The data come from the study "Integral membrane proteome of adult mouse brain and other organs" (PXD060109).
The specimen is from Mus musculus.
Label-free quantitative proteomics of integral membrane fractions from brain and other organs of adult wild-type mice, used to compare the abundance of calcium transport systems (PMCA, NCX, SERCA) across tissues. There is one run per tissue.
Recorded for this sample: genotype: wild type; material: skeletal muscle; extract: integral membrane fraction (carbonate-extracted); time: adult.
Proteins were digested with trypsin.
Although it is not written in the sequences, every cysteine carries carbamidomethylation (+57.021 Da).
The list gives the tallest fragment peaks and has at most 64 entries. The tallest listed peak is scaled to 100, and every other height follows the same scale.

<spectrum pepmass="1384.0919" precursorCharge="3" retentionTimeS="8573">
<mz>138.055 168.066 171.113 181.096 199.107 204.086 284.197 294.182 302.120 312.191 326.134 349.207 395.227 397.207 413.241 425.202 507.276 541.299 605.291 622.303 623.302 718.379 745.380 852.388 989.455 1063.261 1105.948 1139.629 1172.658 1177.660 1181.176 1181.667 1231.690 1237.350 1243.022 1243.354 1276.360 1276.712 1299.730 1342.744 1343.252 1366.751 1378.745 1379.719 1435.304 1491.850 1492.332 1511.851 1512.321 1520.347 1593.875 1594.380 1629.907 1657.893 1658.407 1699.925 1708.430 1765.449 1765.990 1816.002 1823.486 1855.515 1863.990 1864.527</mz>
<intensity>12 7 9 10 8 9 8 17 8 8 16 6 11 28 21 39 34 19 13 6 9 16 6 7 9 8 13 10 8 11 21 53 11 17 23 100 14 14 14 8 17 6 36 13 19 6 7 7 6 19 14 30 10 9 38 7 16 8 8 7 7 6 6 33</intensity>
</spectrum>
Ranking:
1) [Gln->pyro-Glu]-QVDVPTLTGAFGILASHVPTLQVLRPGLVVVHTEDGTTTK (confidence 90%)
Modified residues: cyclisation to pyroglutamate on the N-terminus | Molecular formula: C187H305N49O57 | Monoisotopic mass: 4149.2474 Da | Precursor error: +1.6 ppm | Intensity explained: 28% | Bond coverage: 9 of 39 | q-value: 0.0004 | Source protein: ATP synthase F(1) complex subunit delta, mitochondrial (Atp5f1d, Q9D3D9) | Protein's organism: Mus musculus | Residues whose order the peaks leave open: Q1-D3, P5-T6, L7-A15, S16-V31, T33-E34, G36-T37, T38-K40
Ions assigned: 349.207 y(3), 507.276 y(5), 622.303 y(6), 852.388 y(8), 989.455 y(9), 1342.744 y(25)^2+, 326.134 b(3), 425.202 b(4), 623.302 b(6), 605.291 b(6)-H2O, 718.379 b(7)-H2O, 397.207 a(4), 284.197 internal GIL, 294.182 internal PTL-H2O, 312.191 internal PTL, 413.241 internal PTLT, 541.299 internal PTLTGA, 1343.252 y(25)^2+ isotope